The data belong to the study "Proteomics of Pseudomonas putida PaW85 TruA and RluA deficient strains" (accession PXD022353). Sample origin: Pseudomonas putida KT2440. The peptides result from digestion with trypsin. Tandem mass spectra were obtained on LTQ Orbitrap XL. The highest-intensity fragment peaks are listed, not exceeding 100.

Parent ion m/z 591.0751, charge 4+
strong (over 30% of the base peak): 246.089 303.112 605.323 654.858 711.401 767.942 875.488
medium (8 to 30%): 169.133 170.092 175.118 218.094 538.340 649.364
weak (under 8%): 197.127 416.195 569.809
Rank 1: NMGLPVSQLIVATNRNDILHR - 99%
Theoretical neutral mass: 2360.2747 Da
Error: -1.4 ppm
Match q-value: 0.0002
From protein: Threonine synthase (thrC, Q88MU7)
Residues: 268-288
Fragment assignments:
654.858,y11^2+
711.401,y12^2+
605.323,y10^2+
875.488,y15^2+
246.089,b2
767.942,y13^2+
303.112,b3
169.133,internal PV-CO
175.118,y1
649.364,y17^3+
218.094,a2
538.340,y4
569.809,y9^2+
416.195,b4
197.127,internal PV